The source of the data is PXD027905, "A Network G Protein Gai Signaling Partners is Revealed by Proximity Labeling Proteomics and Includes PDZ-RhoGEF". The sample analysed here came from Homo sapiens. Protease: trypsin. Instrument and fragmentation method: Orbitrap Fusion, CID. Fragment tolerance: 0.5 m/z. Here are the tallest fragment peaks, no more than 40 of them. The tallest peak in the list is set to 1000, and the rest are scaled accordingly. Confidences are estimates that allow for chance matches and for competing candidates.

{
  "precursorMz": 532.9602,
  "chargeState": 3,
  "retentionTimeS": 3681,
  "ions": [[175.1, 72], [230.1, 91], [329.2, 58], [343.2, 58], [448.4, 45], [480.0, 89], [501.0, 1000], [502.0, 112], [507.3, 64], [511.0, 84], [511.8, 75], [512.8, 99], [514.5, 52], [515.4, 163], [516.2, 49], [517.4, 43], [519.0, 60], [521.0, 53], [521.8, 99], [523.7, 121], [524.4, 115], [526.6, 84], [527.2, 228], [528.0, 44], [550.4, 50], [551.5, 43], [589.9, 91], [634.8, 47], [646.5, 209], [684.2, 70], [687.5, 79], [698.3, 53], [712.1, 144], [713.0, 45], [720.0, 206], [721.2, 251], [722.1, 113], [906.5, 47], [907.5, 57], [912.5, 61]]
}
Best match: (tmt)-VAERPQHMLMR
Estimated confidence: 99%
Runners-up: nothing close
Matched intensity: 30%; Bond coverage: 7 of 10; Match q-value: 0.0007; From protein: Ribonucleoside-diphosphate reductase large subunit (RRM1, P23921); Protein positions: 163-173; Protein's organism: Homo sapiens; Observed mass: 1595.859 Da; Order taken from the database: A2-R4, P5-Q6
Assignments:
527.2,precursor-H2O^3
646.5,b(9)^2
515.4,b(7)-H2O^2
712.1,b(10)^2
230.1,y(5)^3
589.9,b(8)^2
687.5,y(5)
175.1,y(1)
912.5,y(7)
329.2,b(1)
343.2,b(4)^2
550.4,y(4)
634.8,y(10)^2